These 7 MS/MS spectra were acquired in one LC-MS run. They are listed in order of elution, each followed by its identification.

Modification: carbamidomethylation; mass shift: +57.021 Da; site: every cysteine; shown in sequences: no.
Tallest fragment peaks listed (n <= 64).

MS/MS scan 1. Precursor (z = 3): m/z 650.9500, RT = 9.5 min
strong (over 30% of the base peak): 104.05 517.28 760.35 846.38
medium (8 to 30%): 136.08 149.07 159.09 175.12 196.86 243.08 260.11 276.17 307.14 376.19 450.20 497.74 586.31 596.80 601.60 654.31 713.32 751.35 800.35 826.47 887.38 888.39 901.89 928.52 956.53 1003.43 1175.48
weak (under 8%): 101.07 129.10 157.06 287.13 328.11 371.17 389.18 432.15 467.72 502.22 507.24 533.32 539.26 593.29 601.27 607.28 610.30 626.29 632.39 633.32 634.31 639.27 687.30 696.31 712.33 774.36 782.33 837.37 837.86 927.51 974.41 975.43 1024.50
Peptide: MQGDPDDTSHRGHPLCK
Match confidence: fairly high
PTMs: only the fixed ones | Calculated mass: 1949.8472 Da | Protein match: E3 ubiquitin-protein ligase ZNF598 (ZNF598, Q86UK7)
Matched peaks: 307.14 (y2 +CK); 517.28 (y4 +PL); 596.80 (y10(2+)); 654.31 (y11(2+) +D); 760.35 (y13(2+) +PD); 846.38 (y15(2+) +GD); 260.11 (b2 +MQ); 432.15 (b4 +GD); 129.10 (y1-H2O); 751.35 (y13-H2O(2+)); 837.37 (y15-H2O(2+)); 837.86 (y15-NH3(2+)); 901.89 (y16-NH3(2+)); 243.08 (b2-NH3); 328.11 (int. DPD); 371.17 (int. PLC); 101.07 (imm(Q)); 104.05 (imm(M))

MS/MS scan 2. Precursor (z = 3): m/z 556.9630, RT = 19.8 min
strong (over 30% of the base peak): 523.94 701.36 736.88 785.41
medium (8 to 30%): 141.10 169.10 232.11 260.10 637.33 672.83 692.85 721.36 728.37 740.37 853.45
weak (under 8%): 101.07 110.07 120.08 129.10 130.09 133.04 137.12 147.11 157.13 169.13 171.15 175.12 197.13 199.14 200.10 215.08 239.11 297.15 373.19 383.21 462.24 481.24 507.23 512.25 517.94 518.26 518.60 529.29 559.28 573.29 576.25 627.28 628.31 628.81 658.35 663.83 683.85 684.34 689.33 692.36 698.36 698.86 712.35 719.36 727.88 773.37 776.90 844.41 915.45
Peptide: VPAQSESVRRPWEK
Match confidence: high
PTMs: none | Calculated mass: 1667.8744 Da | Protein match: Vasodilator-stimulated phosphoprotein (VASP, P50552)
Matched peaks: 147.11 (y1 +K); 462.24 (y3 +WE); 559.28 (y4 +P); 529.29 (y8(2+)); 637.33 (y10(2+) +SE); 701.36 (y11(2+) +Q); 736.88 (y12(2+) +A); 785.41 (y13(2+) +P); 523.94 (y13(3+)); 197.13 (b2 +VP); 129.10 (y1-H2O); 130.09 (y1-NH3); 698.36 (y5-NH3); 692.36 (y11-H2O(2+)); 692.85 (y11-NH3(2+)); 727.88 (y12-H2O(2+)); 728.37 (y12-NH3(2+)); 776.90 (y13-NH3(2+)); 169.13 (a2); 141.10 (int. PA-CO); 169.10 (int. PA); 200.10 (int. AQ); 297.15 (int. PAQ); 101.07 (imm(Q))

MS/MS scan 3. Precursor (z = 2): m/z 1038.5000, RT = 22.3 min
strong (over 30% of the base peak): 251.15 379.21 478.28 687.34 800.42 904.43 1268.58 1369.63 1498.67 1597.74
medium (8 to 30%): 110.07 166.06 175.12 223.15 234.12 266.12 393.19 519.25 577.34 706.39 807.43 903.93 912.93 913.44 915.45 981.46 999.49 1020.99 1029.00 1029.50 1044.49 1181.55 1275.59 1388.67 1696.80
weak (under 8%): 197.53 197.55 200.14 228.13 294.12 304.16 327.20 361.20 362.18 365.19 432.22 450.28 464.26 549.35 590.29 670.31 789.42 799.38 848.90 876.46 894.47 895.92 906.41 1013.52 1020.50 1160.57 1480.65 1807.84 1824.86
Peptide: LHQVVETSHEDLPASQER picked at isotope +1
Match confidence: fairly high
PTMs: none | Calculated mass: 2074.0079 Da | Protein match: Mitotic checkpoint serine/threonine-protein kinase BUB1 (BUB1, O43683)
Matched peaks: 175.12 (y1 +R); 304.16 (y2 +E); 432.22 (y3 +Q); 519.25 (y4 +S); 590.29 (y5 +A); 687.34 (y6 +P); 800.42 (y7 +L); 915.45 (y8 +D); 1044.49 (y9 +E); 1181.55 (y10 +H); 1268.58 (y11 +S); 1369.63 (y12 +T); 1498.67 (y13 +E); 1597.74 (y14 +V); 799.38 (y14(2+)); 1696.80 (y15 +V); 848.90 (y15(2+)); 1824.86 (y16 +Q); 912.93 (y16(2+)); 981.46 (y17(2+) +H); 251.15 (b2 +LH); 379.21 (b3 +Q); 478.28 (b4 +V); 577.34 (b5 +V); 706.39 (b6 +E); 807.43 (b7 +T); 894.47 (b8 +S); 1160.57 (b10 +HE); 1275.59 (b11 +D); 1388.67 (b12 +L); 670.31 (y6-NH3); 1480.65 (y13-H2O); 1807.84 (y16-NH3); 903.93 (y16-H2O(2+)); 904.43 (y16-NH3(2+)); 361.20 (b3-H2O); 362.18 (b3-NH3); 789.42 (b7-H2O); 876.46 (b8-H2O); 1013.52 (b9-H2O); 223.15 (a2); 450.28 (a4); 549.35 (a5); 1029.00 (p-H2O(2+)); 1029.50 (p-NH3(2+)); 200.14 (int. QV-CO); 228.13 (int. QV); 266.12 (int. HQ); 327.20 (int. QVV); 365.19 (int. HQV); 464.26 (int. HQVV); 110.07 (imm(H)); 913.44 (y16(2+) isotope)

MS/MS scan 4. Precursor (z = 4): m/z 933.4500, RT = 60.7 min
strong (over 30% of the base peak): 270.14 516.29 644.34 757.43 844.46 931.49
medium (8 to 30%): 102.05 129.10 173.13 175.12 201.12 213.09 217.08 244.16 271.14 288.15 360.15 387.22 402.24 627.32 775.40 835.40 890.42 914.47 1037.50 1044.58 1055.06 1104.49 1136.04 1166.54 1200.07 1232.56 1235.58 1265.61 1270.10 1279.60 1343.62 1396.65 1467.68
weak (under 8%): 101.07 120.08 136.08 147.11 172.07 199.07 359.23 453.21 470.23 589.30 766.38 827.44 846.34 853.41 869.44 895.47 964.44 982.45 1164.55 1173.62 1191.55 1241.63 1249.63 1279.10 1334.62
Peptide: SSLVESDKEEQPDFLPRPTDGAASELSSIQNLNR picked at isotope +1
Match confidence: fairly high
PTMs: none | Calculated mass: 3728.8129 Da | Protein match: Midasin (MDN1, Q9NU22)
Matched peaks: 175.12 (y1 +R); 402.24 (y3 +LN); 516.29 (y4 +N); 644.34 (y5 +Q); 757.43 (y6 +I); 844.46 (y7 +S); 931.49 (y8 +S); 1044.58 (y9 +L); 1173.62 (y10 +E); 1249.63 (y23(2+)); 288.15 (b3 +SSL); 387.22 (b4 +V); 1104.49 (b10); 1232.56 (b11 +Q); 1136.04 (b20(2+)); 1164.55 (b21(2+) +G); 1200.07 (b22(2+) +A); 1235.58 (b23(2+) +A); 1279.10 (b24(2+) +S); 1343.62 (b25(2+) +E); 627.32 (y5-NH3); 827.44 (y7-NH3); 914.47 (y8-NH3); 270.14 (b3-H2O); 1191.55 (b22-NH3(2+)); 1270.10 (b24-H2O(2+)); 1334.62 (b25-H2O(2+)); 359.23 (a4); 173.13 (int. SL-CO); 199.07 (int. ES-H2O); 201.12 (int. SL); 213.09 (int. PD); 217.08 (int. ES); 360.15 (int. PDF); 470.23 (int. RPTD); 101.07 (imm(Q)); 102.05 (imm(E)); 120.08 (imm(F)); 1279.60 (b24(2+) isotope)

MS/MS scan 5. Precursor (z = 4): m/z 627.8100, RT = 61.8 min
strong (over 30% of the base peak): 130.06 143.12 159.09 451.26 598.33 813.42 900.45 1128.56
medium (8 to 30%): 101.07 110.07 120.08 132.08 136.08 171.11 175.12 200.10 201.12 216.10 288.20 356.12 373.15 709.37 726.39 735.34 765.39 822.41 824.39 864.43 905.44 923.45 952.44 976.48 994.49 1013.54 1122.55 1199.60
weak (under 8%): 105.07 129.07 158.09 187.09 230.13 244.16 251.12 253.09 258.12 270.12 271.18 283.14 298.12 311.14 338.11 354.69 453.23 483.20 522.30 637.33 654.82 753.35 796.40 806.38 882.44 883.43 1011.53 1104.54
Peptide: AVTLHDQGTAQWADLSSQFYLR picked at isotope +1
Match confidence: fairly high
PTMs: none | Calculated mass: 2506.2241 Da | Protein match: Ubiquitin-like modifier-activating enzyme 1 (UBA1, P22314)
Matched peaks: 175.12 (y1 +R); 288.20 (y2 +L); 451.26 (y3 +Y); 598.33 (y4 +F); 726.39 (y5 +Q); 813.42 (y6 +S); 900.45 (y7 +S); 1013.54 (y8 +L); 1128.56 (y9 +D); 1199.60 (y10 +A); 171.11 (b2 +AV); 522.30 (b5 +TLH); 637.33 (b6 +D); 765.39 (b7 +Q); 822.41 (b8 +G); 923.45 (b9 +T); 994.49 (b10 +A); 1122.55 (b11 +Q); 654.82 (b12(2+) +W); 158.09 (y1-NH3); 271.18 (y2-NH3); 709.37 (y5-NH3); 796.40 (y6-NH3); 882.44 (y7-H2O); 883.43 (y7-NH3); 905.44 (b9-H2O); 453.23 (b9-H2O(2+)); 976.48 (b10-H2O); 1104.54 (b11-H2O); 143.12 (a2); 244.16 (a3); 200.10 (int. AQ); 201.12 (int. VT); 216.10 (int. SQ); 230.13 (int. WA-CO); 253.09 (int. HD); 258.12 (int. WA); 283.14 (int. FY-CO); 311.14 (int. FY); 373.15 (int. WAD); 101.07 (imm(Q)); 110.07 (imm(H)); 120.08 (imm(F)); 136.08 (imm(Y)); 159.09 (imm(W))

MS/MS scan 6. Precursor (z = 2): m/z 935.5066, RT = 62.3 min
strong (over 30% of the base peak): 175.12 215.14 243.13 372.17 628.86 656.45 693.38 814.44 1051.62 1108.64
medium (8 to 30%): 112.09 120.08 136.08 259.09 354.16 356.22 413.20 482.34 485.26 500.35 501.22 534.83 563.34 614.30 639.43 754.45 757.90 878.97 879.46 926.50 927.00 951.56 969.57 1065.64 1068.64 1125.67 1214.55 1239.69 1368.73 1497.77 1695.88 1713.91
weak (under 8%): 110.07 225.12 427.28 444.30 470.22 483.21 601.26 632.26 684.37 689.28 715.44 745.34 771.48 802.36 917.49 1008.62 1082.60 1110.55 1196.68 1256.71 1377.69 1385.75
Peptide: IELEEMGPSLDLVLRR
Match confidence: high
PTMs: none | Calculated mass: 1869.0030 Da | Protein match: Ribosome production factor 2 homolog (RPF2, Q9H7B2)
Matched peaks: 175.12 (y1 +R); 444.30 (y3 +LR); 656.45 (y5 +LV); 771.48 (y6 +D); 1068.64 (y9 +PSL); 534.83 (y9(2+)); 1125.67 (y10 +G); 563.34 (y10(2+)); 1256.71 (y11 +M); 628.86 (y11(2+)); 1385.75 (y12 +E); 693.38 (y12(2+)); 757.90 (y13(2+) +E); 814.44 (y14(2+) +L); 878.97 (y15(2+) +E); 243.13 (b2 +IE); 356.22 (b3 +L); 485.26 (b4 +E); 614.30 (b5 +E); 745.34 (b6 +M); 802.36 (b7 +G); 1214.55 (b11); 1695.88 (b15); 427.28 (y3-NH3); 639.43 (y5-NH3); 754.45 (y6-NH3); 1051.62 (y9-NH3); 1108.64 (y10-NH3); 1368.73 (y12-NH3); 684.37 (y12-H2O(2+)); 1497.77 (y13-NH3); 225.12 (b2-H2O); 215.14 (a2); 926.50 (p-H2O(2+)); 259.09 (int. EE); 354.16 (int. ELE-H2O); 372.17 (int. ELE); 413.20 (int. PSLD); 482.34 (int. LVLR); 501.22 (int. ELEE); 112.09 (imm(R-NH3)); 879.46 (y15(2+) isotope); 927.00 (p-H2O(2+) isotope)

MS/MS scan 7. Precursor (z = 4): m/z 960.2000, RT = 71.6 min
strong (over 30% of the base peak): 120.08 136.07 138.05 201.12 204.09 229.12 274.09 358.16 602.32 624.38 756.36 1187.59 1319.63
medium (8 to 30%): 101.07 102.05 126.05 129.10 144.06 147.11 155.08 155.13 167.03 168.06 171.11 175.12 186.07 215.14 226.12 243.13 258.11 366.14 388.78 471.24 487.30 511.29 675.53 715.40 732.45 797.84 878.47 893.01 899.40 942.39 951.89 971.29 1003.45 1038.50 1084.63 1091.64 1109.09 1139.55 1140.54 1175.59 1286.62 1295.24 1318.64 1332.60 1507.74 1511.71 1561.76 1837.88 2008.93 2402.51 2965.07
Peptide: IYEGQVEVTGDEYNVESIDGQPGAFTCYLDAGLAR picked at isotope +1
Match confidence: fairly high
PTMs: only the fixed ones | Calculated mass: 3835.7523 Da | Protein match: Large ribosomal subunit protein uL18 (RPL5, P46777)
Matched peaks: 175.12 (y1 +R); 487.30 (y5); 602.32 (y6 +D); 715.40 (y7 +L); 878.47 (y8 +Y); 1038.50 (y9 +C); 1139.55 (y10 +T); 1286.62 (y11 +F); 1511.71 (y14 +PGA); 756.36 (y14(2+)); 226.12 (int. PGA); 101.07 (imm(Q)); 102.05 (imm(E)); 120.08 (imm(F)); 136.07 (imm(Y))

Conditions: organism=Homo sapiens. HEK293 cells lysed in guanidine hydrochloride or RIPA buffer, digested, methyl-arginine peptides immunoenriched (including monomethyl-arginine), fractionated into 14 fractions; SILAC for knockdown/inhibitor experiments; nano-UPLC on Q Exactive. Proteolysis was carried out with trypsin. MS2 fragmentation method: HCD.